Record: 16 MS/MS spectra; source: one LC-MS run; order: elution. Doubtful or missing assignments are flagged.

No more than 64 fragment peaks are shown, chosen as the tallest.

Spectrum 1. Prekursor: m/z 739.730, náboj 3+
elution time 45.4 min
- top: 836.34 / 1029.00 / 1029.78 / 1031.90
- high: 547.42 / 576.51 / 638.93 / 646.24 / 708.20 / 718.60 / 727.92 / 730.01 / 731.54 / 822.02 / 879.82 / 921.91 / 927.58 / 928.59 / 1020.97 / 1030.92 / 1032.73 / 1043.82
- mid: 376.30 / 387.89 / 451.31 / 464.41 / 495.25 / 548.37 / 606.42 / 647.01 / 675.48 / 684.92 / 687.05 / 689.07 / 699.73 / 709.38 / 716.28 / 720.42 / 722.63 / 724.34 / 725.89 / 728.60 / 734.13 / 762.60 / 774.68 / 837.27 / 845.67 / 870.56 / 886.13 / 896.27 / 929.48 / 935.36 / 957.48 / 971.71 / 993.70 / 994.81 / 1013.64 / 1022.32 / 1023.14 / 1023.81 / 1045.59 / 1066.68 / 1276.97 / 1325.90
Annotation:
| m/z | ion |
|---|---|
| 547.42 | y5 |
| 927.58 | y9 |
| 464.41 | y9++ |
| 687.05 | y13++ |
| 722.63 | y14++ |
| 886.13 | y17++ |
| 921.91 | y18++ |
| 376.30 | b1 |
| 576.51 | b3 |
| 675.48 | b4 |
| 774.68 | b5 |
| 845.67 | b6 |
| 646.24 | b10++ |
| 836.34 | b14++ |
| 879.82 | b15++ |
| 971.71 | b17++ |
| 1022.32 | b18++ |
| 1066.68 | y10-NH3 |
| 762.60 | b13-H2O++ |
| 870.56 | b15-H2O++ |
| 548.37 | y5 isotope |
| 928.59 | y9 isotope |
Sequence: (+304.21)-AAEVVASAMRPGPESPSTR [99%]
Intensity explained: 32% | Bond coverage: 11 of 18 | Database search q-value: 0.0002 | Order not shown by the fragments: S7-R10, P11-E14, P16-S17

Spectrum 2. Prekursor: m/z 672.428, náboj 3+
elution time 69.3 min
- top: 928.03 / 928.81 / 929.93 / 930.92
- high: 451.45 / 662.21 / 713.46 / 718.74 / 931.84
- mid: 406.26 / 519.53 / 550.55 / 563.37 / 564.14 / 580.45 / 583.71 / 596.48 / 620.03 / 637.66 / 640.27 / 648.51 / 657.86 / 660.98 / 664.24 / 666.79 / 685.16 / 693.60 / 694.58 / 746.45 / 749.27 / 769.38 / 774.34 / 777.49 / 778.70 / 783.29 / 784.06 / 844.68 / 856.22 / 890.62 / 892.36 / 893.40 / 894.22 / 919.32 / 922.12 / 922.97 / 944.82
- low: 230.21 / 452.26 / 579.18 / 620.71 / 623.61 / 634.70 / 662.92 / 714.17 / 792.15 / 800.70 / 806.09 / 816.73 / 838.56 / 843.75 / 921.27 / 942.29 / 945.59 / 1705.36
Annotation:
| m/z | ion |
|---|---|
| 451.45 | y1 |
| 580.45 | y2 |
| 693.60 | y3 |
| 620.03 | y5++ |
| 749.27 | y7++ |
| 406.26 | b1 |
| 519.53 | b2 |
| 648.51 | b3 |
| 777.49 | b4 |
| 890.62 | b5 |
| 662.21 | b6++ |
| 718.74 | b7++ |
| 783.29 | b8++ |
| 666.79 | prec-H2O+++ |
| 452.26 | y1 isotope |
| 694.58 | y3 isotope |
Sequence: (+304.21)-TLEEIK(+304.21)LEK(+304.21) [99%]
Intensity explained: 21% | Bond coverage: 8 of 8 | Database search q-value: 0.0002 | Order not shown by the fragments: none

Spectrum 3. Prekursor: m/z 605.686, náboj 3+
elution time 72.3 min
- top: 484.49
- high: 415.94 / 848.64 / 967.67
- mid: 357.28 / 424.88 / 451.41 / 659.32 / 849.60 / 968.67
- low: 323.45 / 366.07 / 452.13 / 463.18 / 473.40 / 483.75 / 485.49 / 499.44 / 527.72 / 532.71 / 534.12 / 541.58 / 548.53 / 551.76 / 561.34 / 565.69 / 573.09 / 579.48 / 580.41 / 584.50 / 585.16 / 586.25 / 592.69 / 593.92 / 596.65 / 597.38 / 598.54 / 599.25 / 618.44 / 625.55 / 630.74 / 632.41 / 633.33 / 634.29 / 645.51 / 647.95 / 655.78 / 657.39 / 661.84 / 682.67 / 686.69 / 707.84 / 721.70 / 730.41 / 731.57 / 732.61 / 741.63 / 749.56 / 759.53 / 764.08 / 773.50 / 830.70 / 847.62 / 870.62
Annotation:
| m/z | ion |
|---|---|
| 686.69 | y6 |
| 773.50 | y7 |
| 967.67 | y9 |
| 484.49 | y9++ |
| 534.12 | y10++ |
| 749.56 | b4 |
| 848.64 | b5 |
| 593.92 | b9++ |
| 764.08 | b12++ |
| 499.44 | y4-NH3 |
| 731.57 | b4-H2O |
| 415.94 | b5-H2O++ |
| 849.60 | b5 isotope |
| 968.67 | y9 isotope |
Sequence: (+304.21)-IETTVPPSGLNLNR [90%]
Intensity explained: 65% | Bond coverage: 6 of 13 | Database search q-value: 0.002 | Order not shown by the fragments: I1-T4, L10-L12, N13-R14

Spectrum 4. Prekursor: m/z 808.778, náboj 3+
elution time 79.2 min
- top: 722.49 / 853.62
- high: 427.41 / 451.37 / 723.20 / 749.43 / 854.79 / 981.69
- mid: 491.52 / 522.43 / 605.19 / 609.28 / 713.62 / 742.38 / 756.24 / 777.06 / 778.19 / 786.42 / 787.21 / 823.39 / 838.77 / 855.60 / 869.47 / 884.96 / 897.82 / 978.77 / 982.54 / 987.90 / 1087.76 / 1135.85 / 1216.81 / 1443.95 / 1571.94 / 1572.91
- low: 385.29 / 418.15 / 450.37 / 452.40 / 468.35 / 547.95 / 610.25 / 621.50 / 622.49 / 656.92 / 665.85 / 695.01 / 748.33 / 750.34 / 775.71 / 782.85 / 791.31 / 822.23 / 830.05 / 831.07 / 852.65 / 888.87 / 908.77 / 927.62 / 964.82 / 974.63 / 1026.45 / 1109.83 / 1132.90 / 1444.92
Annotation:
| m/z | ion |
|---|---|
| 451.37 | y1 |
| 522.43 | y2 |
| 853.62 | y5 |
| 427.41 | y5++ |
| 981.69 | y6 |
| 491.52 | y6++ |
| 547.95 | y7++ |
| 838.77 | y12++ |
| 749.43 | b5 |
| 974.63 | b7 |
| 1087.76 | b8 |
| 1216.81 | b9 |
| 665.85 | b10++ |
| 1443.95 | b11 |
| 722.49 | b11++ |
| 1571.94 | b12 |
| 786.42 | b12++ |
| 908.77 | b14++ |
| 656.92 | b10-H2O++ |
| 978.77 | b16-H2O++ |
| 609.28 | b9++ or y3 |
| 452.40 | y1 isotope |
| 750.34 | b5 isotope |
| 854.79 | y5 isotope |
| 982.54 | y6 isotope |
| 1444.92 | b11 isotope |
| 1572.91 | b12 isotope |
Sequence: (+304.21)-GQDGSPQIENIQPFSAK(+304.21) [99%]
Intensity explained: 67% | Bond coverage: 10 of 16 | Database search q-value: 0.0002 | Order not shown by the fragments: G1-S5, P6-Q7, P13-F14

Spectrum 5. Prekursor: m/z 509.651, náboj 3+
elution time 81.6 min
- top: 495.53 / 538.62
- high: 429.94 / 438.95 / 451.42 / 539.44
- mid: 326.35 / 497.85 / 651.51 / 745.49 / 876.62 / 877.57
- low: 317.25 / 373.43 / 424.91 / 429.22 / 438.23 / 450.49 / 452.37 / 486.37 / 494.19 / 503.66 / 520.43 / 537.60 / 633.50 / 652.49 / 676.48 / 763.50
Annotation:
| m/z | ion |
|---|---|
| 451.42 | y1 |
| 651.51 | y3 |
| 326.35 | y3++ |
| 676.48 | b3 |
| 763.50 | b4 |
| 876.62 | b5 |
| 438.95 | b5++ |
| 495.53 | b6++ |
| 745.49 | b4-H2O |
| 373.43 | b4-H2O++ |
| 429.94 | b5-H2O++ |
| 452.37 | y1 isotope |
| 652.49 | y3 isotope |
| 877.57 | b5 isotope |
Sequence: (+304.21)-ELESIISK(+304.21) [99%]
Intensity explained: 61% | Bond coverage: 5 of 7 | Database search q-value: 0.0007 | Order not shown by the fragments: E1-E3

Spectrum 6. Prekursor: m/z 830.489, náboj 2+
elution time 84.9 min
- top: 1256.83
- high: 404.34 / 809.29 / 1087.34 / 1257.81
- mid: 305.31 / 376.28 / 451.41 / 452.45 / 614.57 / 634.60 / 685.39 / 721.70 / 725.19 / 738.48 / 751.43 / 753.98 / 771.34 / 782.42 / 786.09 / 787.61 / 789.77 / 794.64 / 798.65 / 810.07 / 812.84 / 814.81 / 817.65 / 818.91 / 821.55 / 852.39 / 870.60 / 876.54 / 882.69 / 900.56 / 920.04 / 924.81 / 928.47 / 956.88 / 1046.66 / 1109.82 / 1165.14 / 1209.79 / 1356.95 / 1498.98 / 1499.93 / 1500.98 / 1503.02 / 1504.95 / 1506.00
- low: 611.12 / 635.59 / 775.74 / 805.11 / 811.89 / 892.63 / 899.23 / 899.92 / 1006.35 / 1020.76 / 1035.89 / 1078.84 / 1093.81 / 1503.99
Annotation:
| m/z | ion |
|---|---|
| 1046.66 | y9 |
| 1256.83 | y11 |
| 404.34 | b1 |
| 614.57 | b3 |
| 685.39 | b4 |
| 798.65 | b5 |
| 1356.95 | b10 |
| 1209.79 | b9-H2O |
| 376.28 | a1 |
| 821.55 | prec-H2O++ |
| 1257.81 | y11 isotope |
Sequence: (+304.21)-VPLALQTSIEER [90%]
Intensity explained: 39% | Bond coverage: 5 of 11 | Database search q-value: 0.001 | Order not shown by the fragments: P2-L3, Q6-E10, E11-R12

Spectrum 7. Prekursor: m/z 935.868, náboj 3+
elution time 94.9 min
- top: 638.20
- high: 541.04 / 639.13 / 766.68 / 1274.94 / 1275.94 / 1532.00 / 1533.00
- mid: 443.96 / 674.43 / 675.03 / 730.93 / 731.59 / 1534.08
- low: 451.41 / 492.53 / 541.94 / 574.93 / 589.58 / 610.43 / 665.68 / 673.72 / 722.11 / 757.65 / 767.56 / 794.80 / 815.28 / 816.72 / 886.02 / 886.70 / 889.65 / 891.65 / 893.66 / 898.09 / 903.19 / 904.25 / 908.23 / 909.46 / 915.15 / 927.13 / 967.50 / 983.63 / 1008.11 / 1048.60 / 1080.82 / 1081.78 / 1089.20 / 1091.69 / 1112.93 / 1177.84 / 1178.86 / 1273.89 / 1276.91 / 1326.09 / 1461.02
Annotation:
| m/z | ion |
|---|---|
| 451.41 | y1 |
| 443.96 | y5++ |
| 492.53 | y6++ |
| 541.04 | y7++ |
| 1177.84 | y8 |
| 589.58 | y8++ |
| 1274.94 | y9 |
| 638.20 | y9++ |
| 673.72 | y10++ |
| 610.43 | b12++ |
| 674.43 | b14++ |
| 730.93 | b15++ |
| 1532.00 | b16 |
| 766.68 | b16++ |
| 757.65 | b16-H2O++ |
| 1178.86 | y8 isotope |
| 1275.94 | y9 isotope |
| 1533.00 | b16 isotope |
Sequence: (+304.21)-SGGSAGGLAEGAGALAPPPPPPQIK(+304.21) [90%]
Intensity explained: 76% | Bond coverage: 9 of 24 | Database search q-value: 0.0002 | Order not shown by the fragments: S1-A12, G13-A14, P21-I24

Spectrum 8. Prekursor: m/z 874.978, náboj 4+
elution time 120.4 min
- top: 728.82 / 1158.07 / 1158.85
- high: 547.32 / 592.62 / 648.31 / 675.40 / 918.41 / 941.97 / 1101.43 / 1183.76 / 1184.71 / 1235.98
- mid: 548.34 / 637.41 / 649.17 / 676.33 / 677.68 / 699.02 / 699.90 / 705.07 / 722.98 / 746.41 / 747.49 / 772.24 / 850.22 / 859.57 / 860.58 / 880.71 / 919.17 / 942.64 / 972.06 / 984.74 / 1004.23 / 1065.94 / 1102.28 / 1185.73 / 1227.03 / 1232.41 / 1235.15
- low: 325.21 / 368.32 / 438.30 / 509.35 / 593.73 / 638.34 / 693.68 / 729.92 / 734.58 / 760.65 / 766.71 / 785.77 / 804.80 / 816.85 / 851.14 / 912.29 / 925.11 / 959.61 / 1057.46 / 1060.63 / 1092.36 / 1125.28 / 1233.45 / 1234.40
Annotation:
| m/z | ion |
|---|---|
| 547.32 | y5 |
| 675.40 | y6 |
| 746.41 | y7 |
| 859.57 | y8 |
| 1183.76 | y11 |
| 592.62 | y11++ |
| 677.68 | b6++ |
| 1101.43 | b14++ |
| 1158.07 | b15++ |
| 984.74 | a3 |
| 548.34 | y5 isotope |
| 676.33 | y6 isotope |
| 747.49 | y7 isotope |
| 860.58 | y8 isotope |
Sequence: (+304.21)-K(+304.21)FQDLLSEENESTALPQVLAQPSTSR [90%]
Intensity explained: 38% | Bond coverage: 7 of 25 | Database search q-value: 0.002 | Order not shown by the fragments: K1-L6, S7-A14, P16-V18, P22-R26

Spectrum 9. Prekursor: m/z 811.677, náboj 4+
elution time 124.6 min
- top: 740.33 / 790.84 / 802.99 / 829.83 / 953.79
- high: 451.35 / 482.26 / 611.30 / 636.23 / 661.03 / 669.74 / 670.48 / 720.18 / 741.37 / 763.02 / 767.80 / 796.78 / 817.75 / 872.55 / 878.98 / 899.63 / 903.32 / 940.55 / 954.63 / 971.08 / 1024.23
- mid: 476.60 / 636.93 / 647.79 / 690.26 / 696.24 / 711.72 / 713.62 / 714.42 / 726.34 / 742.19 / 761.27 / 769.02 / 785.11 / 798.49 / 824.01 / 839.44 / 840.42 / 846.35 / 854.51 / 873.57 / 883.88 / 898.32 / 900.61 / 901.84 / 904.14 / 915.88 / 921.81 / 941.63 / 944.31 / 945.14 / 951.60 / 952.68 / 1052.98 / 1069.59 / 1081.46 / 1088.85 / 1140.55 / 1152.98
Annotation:
| m/z | ion |
|---|---|
| 482.26 | y3 |
| 611.30 | y4 |
| 740.33 | y5 |
| 839.44 | y6 |
| 940.55 | y7 |
| 1069.59 | y8 |
| 1140.55 | y9 |
| 669.74 | y11++ |
| 798.49 | b5 |
| 761.27 | b12++ |
| 817.75 | b13++ |
| 846.35 | b14++ |
| 903.32 | b15++ |
| 953.79 | b16++ |
| 1152.98 | b20++ |
| 741.37 | y5 isotope |
| 941.63 | y7 isotope |
Sequence: (+304.21)-AIPLVLVSGNHDIGNTPTAETVEEFC(+57.02)R [99%]
Intensity explained: 34% | Bond coverage: 13 of 26 | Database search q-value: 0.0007 | Order not shown by the fragments: A1-V5, L6-D12, P17-T18, F25-R27

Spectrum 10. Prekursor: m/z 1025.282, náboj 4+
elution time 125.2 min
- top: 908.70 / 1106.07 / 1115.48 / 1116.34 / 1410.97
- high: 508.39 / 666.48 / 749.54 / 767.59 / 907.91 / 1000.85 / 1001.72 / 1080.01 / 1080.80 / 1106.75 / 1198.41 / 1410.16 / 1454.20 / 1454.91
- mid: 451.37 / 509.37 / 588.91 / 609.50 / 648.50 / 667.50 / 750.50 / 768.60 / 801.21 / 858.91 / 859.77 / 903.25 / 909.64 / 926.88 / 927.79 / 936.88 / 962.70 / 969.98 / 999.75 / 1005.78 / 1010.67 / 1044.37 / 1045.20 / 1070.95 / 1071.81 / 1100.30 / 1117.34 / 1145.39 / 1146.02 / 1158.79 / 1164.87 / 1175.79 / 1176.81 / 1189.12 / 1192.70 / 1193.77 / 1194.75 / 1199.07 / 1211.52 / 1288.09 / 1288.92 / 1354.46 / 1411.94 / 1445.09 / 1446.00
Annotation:
| m/z | ion |
|---|---|
| 451.37 | y1 |
| 508.39 | y2 |
| 609.50 | y3 |
| 666.48 | y4 |
| 767.59 | y5 |
| 1193.77 | y9 |
| 801.21 | b12++ |
| 936.88 | b15++ |
| 1000.85 | b16++ |
| 1044.37 | b17++ |
| 1080.01 | b18++ |
| 1115.48 | b19++ |
| 1288.09 | b22++ |
| 1410.16 | b24++ |
| 648.50 | y4-H2O |
| 749.54 | y5-H2O |
| 1175.79 | y9-H2O |
| 1176.81 | y9-NH3 |
| 1454.91 | b11-H2O |
| 1106.07 | b19-H2O++ |
| 509.37 | y2 isotope |
| 667.50 | y4 isotope |
| 750.50 | y5-H2O isotope |
| 768.60 | y5 isotope |
| 1194.75 | y9 isotope |
Sequence: (+304.21)-GISEDSHLESLQDVGQSAAPTFMISPETVTGTGK(+304.21) [90%]
Intensity explained: 42% | Bond coverage: 14 of 33 | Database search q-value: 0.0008 | Order not shown by the fragments: G1-Q12, D13-G15, P20-F22, M23-I24, P26-V29

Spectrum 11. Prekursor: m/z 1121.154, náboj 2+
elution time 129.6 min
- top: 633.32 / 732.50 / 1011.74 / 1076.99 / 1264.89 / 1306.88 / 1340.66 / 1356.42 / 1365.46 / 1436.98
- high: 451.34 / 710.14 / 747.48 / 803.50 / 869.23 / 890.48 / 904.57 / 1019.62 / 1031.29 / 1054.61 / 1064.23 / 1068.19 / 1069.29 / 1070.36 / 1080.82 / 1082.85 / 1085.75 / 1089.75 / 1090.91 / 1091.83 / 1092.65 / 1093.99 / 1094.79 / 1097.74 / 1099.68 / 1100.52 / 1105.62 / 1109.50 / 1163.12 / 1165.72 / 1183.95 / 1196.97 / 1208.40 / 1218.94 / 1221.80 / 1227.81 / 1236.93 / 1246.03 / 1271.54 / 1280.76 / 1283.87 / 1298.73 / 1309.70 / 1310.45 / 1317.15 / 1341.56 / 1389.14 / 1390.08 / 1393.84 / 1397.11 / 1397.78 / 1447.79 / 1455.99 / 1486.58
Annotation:
| m/z | ion |
|---|---|
| 451.34 | y1 |
| 1165.72 | y7 |
| 1309.70 | y9 |
| 869.23 | y13++ |
| 732.50 | b4 |
| 1019.62 | b7 |
| 1447.79 | b11 |
| 904.57 | a6 |
Sequence: (+304.21)-SILNSLSGEELETLK(+304.21) [65%] / (+304.21)-QLAVELQSRTTMQK(+304.21) [5%]

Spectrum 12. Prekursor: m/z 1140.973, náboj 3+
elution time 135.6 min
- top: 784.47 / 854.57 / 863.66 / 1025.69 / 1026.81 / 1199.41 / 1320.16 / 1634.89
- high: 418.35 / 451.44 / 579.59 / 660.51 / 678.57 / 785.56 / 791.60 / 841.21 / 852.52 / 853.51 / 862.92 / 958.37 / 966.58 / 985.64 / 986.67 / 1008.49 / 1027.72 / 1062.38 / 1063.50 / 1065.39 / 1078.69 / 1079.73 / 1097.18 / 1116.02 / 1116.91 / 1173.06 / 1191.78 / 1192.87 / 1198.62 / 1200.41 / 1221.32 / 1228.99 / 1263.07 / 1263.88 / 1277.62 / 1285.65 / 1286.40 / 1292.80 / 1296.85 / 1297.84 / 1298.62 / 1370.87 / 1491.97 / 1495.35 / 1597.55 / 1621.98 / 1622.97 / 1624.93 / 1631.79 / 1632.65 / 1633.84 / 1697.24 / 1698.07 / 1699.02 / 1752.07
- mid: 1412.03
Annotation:
| m/z | ion |
|---|---|
| 784.47 | y7 |
| 1025.69 | y9 |
| 1065.39 | y17++ |
| 1116.02 | y18++ |
| 1228.99 | y20++ |
| 1285.65 | y21++ |
| 852.52 | b5 |
| 1078.69 | b7 |
| 1191.78 | b8 |
| 1292.80 | b9 |
| 1026.81 | b13++ |
| 1062.38 | b14++ |
| 1198.62 | b17++ |
| 1263.07 | b18++ |
| 791.60 | y15-H2O++ |
| 785.56 | y7 isotope |
| 1192.87 | b8 isotope |
Sequence: (+304.21)-EVFGDLLLTK(+304.21)PTEASADQLPSPSQLR [90%]
Intensity explained: 26% | Bond coverage: 10 of 25 | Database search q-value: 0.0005 | Order not shown by the fragments: E1-D5, K10-E13, S15-D17, P20-R26

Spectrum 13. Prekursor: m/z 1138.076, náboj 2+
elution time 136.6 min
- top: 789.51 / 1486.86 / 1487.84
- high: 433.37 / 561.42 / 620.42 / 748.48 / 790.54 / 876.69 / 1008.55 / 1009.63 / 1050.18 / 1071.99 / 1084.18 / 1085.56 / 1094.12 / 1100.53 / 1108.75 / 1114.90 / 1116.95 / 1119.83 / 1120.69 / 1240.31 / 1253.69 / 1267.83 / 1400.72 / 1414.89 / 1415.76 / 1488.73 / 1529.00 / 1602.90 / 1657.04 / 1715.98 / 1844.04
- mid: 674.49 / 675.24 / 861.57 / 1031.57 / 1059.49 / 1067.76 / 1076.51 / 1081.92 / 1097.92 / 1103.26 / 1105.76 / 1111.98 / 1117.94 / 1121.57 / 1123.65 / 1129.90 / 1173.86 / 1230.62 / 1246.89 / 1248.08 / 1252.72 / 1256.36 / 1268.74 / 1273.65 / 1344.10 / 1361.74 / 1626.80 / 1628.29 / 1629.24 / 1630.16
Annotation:
| m/z | ion |
|---|---|
| 620.42 | y5 |
| 748.48 | y6 |
| 861.57 | y7 |
| 1008.55 | y8 |
| 1252.72 | y10 |
| 1486.86 | y12 |
| 433.37 | b1 |
| 561.42 | b2 |
| 674.49 | b3 |
| 789.51 | b4 |
| 876.69 | b5 |
| 1267.83 | b8 |
| 1414.89 | b9 |
| 1120.69 | b7-H2O |
| 790.54 | b4 isotope |
| 1268.74 | b8 isotope |
Sequence: (+304.21)-QQLDSFDEFIQMSVQR [99%]
Intensity explained: 31% | Bond coverage: 10 of 15 | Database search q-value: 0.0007 | Order not shown by the fragments: D7-E8, M12-R16

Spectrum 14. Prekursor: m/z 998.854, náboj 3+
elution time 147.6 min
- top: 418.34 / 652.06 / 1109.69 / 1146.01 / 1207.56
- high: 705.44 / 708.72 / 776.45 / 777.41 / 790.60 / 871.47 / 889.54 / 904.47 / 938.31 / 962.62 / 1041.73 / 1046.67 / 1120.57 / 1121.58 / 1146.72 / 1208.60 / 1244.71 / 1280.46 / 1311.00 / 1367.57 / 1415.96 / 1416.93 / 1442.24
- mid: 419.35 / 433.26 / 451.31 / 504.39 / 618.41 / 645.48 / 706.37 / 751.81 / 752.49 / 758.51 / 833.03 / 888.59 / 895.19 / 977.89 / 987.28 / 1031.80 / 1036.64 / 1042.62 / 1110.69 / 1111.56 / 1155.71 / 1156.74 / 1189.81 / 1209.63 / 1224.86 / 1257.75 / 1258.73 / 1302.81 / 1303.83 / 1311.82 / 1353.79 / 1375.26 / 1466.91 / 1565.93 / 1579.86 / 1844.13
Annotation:
| m/z | ion |
|---|---|
| 504.39 | y4 |
| 618.41 | y5 |
| 705.44 | y6 |
| 776.45 | y7 |
| 904.47 | y8 |
| 1120.57 | y10 |
| 1207.56 | y11 |
| 1579.86 | y15 |
| 790.60 | y15++ |
| 977.89 | y18++ |
| 418.34 | b1 |
| 758.51 | b4 |
| 871.47 | b5 |
| 1041.73 | b7 |
| 1155.71 | b8 |
| 1302.81 | b9 |
| 1415.96 | b10 |
| 938.31 | b15++ |
| 1146.01 | b19++ |
| 1311.00 | b22++ |
| 1367.57 | b23++ |
| 652.06 | b9++ or y12-H2O++ |
| 419.35 | b1 isotope |
| 706.37 | y6 isotope |
| 777.41 | y7 isotope |
| 1042.62 | b7 isotope |
| 1121.58 | y10 isotope |
| 1156.74 | b8 isotope |
| 1208.60 | y11 isotope |
| 1303.83 | b9 isotope |
| 1416.93 | b10 isotope |
Sequence: (+304.21)-IPENLGLNFISGDISDTQASNELSR [99%]
Intensity explained: 57% | Bond coverage: 16 of 24 | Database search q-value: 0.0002 | Order not shown by the fragments: P2-N4, G6-L7, S11-I14, D16-T17, S24-R25

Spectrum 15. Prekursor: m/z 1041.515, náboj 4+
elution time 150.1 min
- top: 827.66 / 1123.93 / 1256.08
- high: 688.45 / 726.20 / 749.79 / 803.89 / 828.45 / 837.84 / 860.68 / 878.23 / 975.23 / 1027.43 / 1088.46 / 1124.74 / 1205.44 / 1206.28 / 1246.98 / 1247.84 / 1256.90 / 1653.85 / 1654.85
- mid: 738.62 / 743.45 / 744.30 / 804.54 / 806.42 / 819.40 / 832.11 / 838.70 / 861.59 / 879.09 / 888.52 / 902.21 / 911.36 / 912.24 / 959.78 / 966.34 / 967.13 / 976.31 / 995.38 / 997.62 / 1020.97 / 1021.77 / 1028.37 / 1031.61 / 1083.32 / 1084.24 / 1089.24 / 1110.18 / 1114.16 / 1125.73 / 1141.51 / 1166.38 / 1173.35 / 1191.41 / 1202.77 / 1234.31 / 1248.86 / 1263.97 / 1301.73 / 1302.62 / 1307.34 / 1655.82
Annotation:
| m/z | ion |
|---|---|
| 743.45 | y6 |
| 1653.85 | y14 |
| 827.66 | y14++ |
| 878.23 | y15++ |
| 738.62 | b12++ |
| 803.89 | b13++ |
| 860.68 | b14++ |
| 975.23 | b16++ |
| 1031.61 | b17++ |
| 1088.46 | b18++ |
| 1123.93 | b19++ |
| 1205.44 | b20++ |
| 1256.08 | b21++ |
| 959.78 | y16++ or y8 |
| 1654.85 | y14 isotope |
Sequence: (+304.21)-HGIGLSTSSDSEMITQLLAYTPPQEQDDTPDWVAR [90%]
Intensity explained: 44% | Bond coverage: 10 of 34 | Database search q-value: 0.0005 | Order not shown by the fragments: H1-E12, T15-Q16, P22-T29, P30-R35

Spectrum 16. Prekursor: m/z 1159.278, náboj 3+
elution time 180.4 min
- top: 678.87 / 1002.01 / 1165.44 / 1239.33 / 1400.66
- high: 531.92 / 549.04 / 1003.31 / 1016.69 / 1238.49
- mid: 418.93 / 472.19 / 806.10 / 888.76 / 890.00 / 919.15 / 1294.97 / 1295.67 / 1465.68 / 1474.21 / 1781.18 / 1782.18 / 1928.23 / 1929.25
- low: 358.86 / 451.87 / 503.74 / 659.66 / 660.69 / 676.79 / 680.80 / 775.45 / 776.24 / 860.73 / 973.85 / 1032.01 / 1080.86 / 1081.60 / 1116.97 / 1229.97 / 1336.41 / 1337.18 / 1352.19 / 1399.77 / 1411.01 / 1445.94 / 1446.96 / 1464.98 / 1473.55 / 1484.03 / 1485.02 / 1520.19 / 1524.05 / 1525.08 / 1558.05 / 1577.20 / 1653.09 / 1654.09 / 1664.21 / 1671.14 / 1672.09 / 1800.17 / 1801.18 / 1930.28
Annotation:
| m/z | ion |
|---|---|
| 1238.49 | y20++ |
| 1294.97 | y21++ |
| 1399.77 | y23++ |
| 1473.55 | y24++ |
| 888.76 | b7 |
| 1445.94 | b12 |
| 1400.66 | b25++ |
| 1446.96 | b12 isotope |
Sequence: (+42.01)-MDELFPLIFPAEPAQASGPYVEIIEQPK(+304.21) [90%]
Intensity explained: 25% | Bond coverage: 6 of 27 | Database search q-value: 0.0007 | Order not shown by the fragments: M1-L4, P6-L7, F9-E12, P13-E25, Q26-K28

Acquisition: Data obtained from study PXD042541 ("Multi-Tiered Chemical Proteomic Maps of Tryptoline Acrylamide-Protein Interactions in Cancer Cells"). Species sampled: Homo sapiens. Sample details: strain: Ramos; material: cells. Protease for the digest: trypsin. Precursor fragmentation: CID. Fragments were measured at unit resolution, so match them within 0.5 m/z.